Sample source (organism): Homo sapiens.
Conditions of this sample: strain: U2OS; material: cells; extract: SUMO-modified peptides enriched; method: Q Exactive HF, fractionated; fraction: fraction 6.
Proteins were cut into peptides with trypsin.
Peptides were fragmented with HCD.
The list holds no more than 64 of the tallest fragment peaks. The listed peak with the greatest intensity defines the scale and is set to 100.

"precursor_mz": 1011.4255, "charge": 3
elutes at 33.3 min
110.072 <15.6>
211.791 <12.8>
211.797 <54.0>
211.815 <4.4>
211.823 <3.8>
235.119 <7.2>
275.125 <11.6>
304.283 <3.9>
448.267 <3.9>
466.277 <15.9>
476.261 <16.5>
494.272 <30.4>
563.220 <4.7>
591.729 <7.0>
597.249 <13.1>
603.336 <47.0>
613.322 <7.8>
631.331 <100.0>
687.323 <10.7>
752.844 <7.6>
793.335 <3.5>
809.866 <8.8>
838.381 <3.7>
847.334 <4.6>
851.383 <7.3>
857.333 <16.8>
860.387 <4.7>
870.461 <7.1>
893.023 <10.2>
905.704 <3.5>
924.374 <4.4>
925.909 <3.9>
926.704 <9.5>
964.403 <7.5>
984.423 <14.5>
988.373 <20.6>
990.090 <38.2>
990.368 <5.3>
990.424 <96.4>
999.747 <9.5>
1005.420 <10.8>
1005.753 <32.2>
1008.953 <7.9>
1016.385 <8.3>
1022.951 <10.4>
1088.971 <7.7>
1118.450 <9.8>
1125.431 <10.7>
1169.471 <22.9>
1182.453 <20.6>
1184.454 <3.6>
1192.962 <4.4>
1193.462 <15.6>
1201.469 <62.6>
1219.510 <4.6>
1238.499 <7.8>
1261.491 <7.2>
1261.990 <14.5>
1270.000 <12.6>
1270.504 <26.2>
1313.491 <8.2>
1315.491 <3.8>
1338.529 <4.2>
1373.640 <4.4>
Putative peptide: AALTHHPAAMSNGNMNTMGHMMEM[+15.9949]MGSR
ID confidence: low
Other possibilities: AALTHHPAAMSNGNMNTMGHMMEMM[+15.9949]GSR, low
Taxon: Homo sapiens
Precursor neutral mass: 3031.255 Da
Peak annotations under the best match:
mz,ion
110.072,imm(H)
235.119,internal-HP
275.125,internal-HH
466.277,a5
476.261,b5-H2O
494.272,b5
563.220,y9++
591.729,y10++
597.249,y5
603.336,a6
613.322,b6-H2O
631.331,b6
687.323,b14++
752.844,b15++
793.335,y7-CH4SO
809.866,b16++
851.383,b17-H2O++
857.333,y7
860.387,b17++
870.461,b9
924.374,y8-CH4SO
925.909,b18++
988.373,y8
990.090,parent-CH4SO+++
990.424,parent-CH4SO+++ M+1
1005.420,parent-H2O+++
1005.753,parent-NH3+++
1016.385,y18++
1022.951,b20++
1118.450,y10-CH4SO
1125.431,y9
1169.471,y22-CH4SO++
1182.453,y10
1192.962,y22-NH3++
1201.469,y22++
1261.491,y23-NH3++
1261.990,y23-NH3++ M+1
1270.000,y23++
1270.504,y23++ M+1
1313.491,y11
1338.529,y24++
1373.640,b14